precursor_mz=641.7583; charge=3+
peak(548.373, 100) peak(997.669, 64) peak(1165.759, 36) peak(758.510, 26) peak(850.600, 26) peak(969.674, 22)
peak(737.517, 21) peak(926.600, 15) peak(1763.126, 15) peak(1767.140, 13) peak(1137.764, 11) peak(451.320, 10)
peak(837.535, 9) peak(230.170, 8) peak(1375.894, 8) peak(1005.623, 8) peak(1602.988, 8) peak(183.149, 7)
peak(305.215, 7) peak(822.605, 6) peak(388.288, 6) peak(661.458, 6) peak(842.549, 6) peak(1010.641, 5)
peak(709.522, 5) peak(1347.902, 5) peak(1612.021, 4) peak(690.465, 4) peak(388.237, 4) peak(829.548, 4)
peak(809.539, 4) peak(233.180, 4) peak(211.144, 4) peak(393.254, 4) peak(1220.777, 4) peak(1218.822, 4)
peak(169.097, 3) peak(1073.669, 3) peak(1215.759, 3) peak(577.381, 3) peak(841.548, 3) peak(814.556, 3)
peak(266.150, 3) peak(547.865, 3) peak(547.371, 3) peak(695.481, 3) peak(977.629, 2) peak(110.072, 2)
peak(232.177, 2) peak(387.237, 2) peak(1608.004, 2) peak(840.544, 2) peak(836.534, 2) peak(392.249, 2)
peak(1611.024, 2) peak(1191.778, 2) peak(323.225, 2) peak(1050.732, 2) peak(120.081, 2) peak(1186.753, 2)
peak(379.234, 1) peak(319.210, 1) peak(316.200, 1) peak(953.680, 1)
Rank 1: [TMTpro]-K[TMTpro]LFPAPLPK[TMTpro]
How sure: very strong
Lower-ranked matches: none found
PTMs: a TMTpro tag on the N-terminus, a TMTpro tag on K1 and a TMTpro tag on K9
Theoretical neutral mass: 1922.2539 Da
Explained intensity: 72%
Cleavages seen: 8 of 8
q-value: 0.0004
Species: Python bivittatus
Measured neutral mass: 1922.253 Da
Stretches of unproven order: none
Matched peaks:
  120.081 immonium F
  169.097 int(PA)
  183.149 int(PL-CO)
  211.144 int(PL)
  266.150 int(PAP)
  305.215 tag ion
  379.234 int(PAPL)
  451.320 y1
  547.865 b4++
  548.373 y2
  661.458 y3
  709.522 a1
  737.517 b1
  758.510 y4
  822.605 a2
  829.548 y5
  850.600 b2
  926.600 y6
  969.674 a3
  997.669 b3
  1073.669 y7
  1137.764 a5
  1165.759 b5
  1186.753 y8
  1347.902 a7
  1375.894 b7

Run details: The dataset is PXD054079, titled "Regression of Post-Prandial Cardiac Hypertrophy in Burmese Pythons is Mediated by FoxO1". Sample from Python bivittatus. Recorded for this sample: material: heart ventricle tissue; mixed: pooled feeding timepoints (TMT multiplex). Cleavage enzyme: trypsin. Source instrument: Q Exactive HF-X. The peak lists were processed by MaxQuant, which moves fragments of known charge to their 1+ m/z.